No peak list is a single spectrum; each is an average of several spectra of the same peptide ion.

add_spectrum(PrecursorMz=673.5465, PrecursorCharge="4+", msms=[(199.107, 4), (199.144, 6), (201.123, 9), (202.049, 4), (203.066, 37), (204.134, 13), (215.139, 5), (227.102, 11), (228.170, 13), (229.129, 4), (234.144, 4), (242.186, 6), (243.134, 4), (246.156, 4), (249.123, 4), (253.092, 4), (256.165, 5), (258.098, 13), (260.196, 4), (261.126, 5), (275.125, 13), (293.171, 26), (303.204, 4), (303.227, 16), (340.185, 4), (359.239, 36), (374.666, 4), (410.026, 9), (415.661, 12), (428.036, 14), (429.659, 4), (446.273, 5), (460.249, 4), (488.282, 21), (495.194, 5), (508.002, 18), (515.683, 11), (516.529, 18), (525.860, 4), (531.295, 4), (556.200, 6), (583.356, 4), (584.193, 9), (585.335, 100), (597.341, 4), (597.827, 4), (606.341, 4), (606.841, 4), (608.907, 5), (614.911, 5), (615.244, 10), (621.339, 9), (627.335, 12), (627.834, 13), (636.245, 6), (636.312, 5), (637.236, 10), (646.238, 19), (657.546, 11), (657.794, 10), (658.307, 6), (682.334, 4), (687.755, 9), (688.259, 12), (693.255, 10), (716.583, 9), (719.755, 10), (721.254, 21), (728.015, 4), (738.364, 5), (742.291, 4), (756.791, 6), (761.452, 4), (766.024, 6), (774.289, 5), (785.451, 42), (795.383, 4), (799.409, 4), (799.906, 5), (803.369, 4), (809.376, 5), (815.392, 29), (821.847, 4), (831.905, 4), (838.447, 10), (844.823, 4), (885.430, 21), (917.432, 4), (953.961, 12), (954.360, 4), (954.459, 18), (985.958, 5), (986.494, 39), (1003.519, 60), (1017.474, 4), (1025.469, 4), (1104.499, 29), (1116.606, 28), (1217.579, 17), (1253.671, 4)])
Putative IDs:
#1 SDEDHHHGDFNM[Oxidation]HLW[Dioxidation]LSPEIAR, 99%
Modified residues: oxidation on M12 and dioxidation on W15 | Molecular formula: C115H163N35O39S | Calculated monoisotopic mass: 2690.1568 Da | Intensity explained: 60%
Peaks accounted for: {"246.16": "y2", "359.24": "y3", "488.28": "y4", "585.34": "y5", "293.17": "y5 2+", "785.45": "y7", "1003.52": "y8", "1116.61": "y9", "1253.67": "y10", "627.34": "y10 2+", "917.43": "y15 2+", "985.96": "y16 2+", "203.07": "b2", "584.19": "b5", "721.25": "b6", "429.66": "b7 2+", "515.68": "b9 2+", "646.24": "b11 2+", "719.76": "b12 2+", "525.86": "b13 3+", "844.82": "b14 2+", "636.25": "b15 3+", "229.13": "y2-NH3", "986.49": "y8-NH3", "885.43": "y15-CH4SO 2+", "953.96": "y16-CH4SO 2+", "637.24": "b11-H2O 2+", "556.20": "a5", "693.26": "a6", "657.55": "parent-CH4SO 4+", "199.11": "PE-CO internal", "201.12": "LS internal", "215.14": "EI-CO internal", "227.10": "PE internal", "243.13": "EI internal", "253.09": "DH internal", "275.13": "HH internal", "340.19": "PEI internal", "627.83": "y10 2+ iso1", "657.79": "parent-CH4SO 4+ iso1", "954.46": "y16-CH4SO 2+ iso1"}

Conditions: Taxonomy: Escherichia coli. Precursors were fragmented using HCD.